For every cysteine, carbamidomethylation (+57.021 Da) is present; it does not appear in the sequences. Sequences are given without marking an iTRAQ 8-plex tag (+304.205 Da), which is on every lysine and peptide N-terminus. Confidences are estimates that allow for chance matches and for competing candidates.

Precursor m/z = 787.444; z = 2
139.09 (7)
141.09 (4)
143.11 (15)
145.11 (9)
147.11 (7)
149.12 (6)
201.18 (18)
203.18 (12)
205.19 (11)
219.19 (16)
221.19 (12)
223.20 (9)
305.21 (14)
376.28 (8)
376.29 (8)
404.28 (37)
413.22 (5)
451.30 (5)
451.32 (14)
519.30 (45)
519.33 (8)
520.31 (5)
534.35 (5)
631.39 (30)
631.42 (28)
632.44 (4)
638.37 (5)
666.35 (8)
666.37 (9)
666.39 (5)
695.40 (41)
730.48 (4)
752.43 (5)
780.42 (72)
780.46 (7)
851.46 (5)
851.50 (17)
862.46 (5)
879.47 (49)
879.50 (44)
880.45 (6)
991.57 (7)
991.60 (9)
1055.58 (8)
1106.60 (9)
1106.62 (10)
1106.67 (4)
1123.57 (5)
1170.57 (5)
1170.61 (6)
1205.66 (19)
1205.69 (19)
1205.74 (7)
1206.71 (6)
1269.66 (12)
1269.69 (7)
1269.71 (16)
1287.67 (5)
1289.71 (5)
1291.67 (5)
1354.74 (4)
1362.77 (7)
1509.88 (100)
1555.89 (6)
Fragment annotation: y1 +K at 451.32; y3 +PM(+15.99) at 695.40; y6 +FNV at 1055.58; y7 +D at 1170.61; b1 +V at 404.28; b2 +D at 519.30; b3 +F at 666.37; b4 +N at 780.42; b7 +VPM(+15.99) at 1123.57; y2-CH4SO at 534.35; y4-CH4SO at 730.48; b5-NH3 at 862.46; intact tag at 305.21
Sequences that fit:
1) VDFNVPM(+15.99)K, probability 99%
Explained intensity: 29%; Cleavages seen: 6 of 7; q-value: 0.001; Measured neutral mass: 1572.873 Da; Residues whose order the peaks leave open: P6-M7

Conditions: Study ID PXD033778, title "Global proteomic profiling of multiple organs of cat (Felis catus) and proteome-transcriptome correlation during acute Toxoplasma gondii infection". Sample species: Felis catus. Sample details: time: 7 days post-infection. Digestion of the proteins employed trypsin. The measurements were made on TripleTOF 5600.